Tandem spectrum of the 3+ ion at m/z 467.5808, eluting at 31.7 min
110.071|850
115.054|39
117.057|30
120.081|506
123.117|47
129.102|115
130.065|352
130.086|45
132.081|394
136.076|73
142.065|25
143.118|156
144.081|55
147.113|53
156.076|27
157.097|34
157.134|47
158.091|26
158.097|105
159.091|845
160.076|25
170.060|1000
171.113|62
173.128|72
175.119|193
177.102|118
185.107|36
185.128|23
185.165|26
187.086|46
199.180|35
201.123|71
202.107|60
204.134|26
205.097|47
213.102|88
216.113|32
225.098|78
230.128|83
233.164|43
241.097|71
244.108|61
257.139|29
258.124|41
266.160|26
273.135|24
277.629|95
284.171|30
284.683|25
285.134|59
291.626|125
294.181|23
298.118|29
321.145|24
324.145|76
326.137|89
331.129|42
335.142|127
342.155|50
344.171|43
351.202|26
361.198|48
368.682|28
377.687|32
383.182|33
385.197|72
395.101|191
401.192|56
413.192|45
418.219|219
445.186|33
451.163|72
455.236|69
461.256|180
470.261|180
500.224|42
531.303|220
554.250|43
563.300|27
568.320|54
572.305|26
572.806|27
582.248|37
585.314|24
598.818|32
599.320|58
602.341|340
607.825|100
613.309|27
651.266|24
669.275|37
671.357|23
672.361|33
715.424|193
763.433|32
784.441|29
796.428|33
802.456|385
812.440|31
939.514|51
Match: WAGFHSLALGWR (prob. 99%)
Modified residues: none; Monoisotopic mass: 1399.7149 Da; Mass error: +4.0 ppm; Explained intensity: 55%
Explained peaks:
mz,ion
110.071,imm H
120.081,imm F
143.118,internal LG-CO
157.134,internal LA-CO
158.091,y1-NH3
159.091,imm W
171.113,internal LG
173.128,internal SL-CO
175.119,y1
177.102,internal GF-CO
185.128,internal LA
201.123,internal SL
205.097,internal GF
216.113,internal GW-CO
225.098,internal HS
230.128,a2
244.108,internal GW
257.139,internal FH-CO
258.124,b2
285.134,internal FH
342.155,internal GFH
344.171,y2-NH3
361.198,y2
401.192,y3-NH3
413.192,internal AGFH
418.219,y3
461.256,y8-H2O^2+
470.261,y8^2+
531.303,y4
563.300,y10-H2O^2+
572.305,y10^2+
572.806,y10^2+ 13C
585.314,y5-NH3
598.818,y11-H2O^2+
602.341,y5
607.825,y11^2+
715.424,y6
784.441,y7-H2O
802.456,y7
939.514,y8

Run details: The protease used was trypsin. How were the spectra acquired? On Q Exactive, using HCD.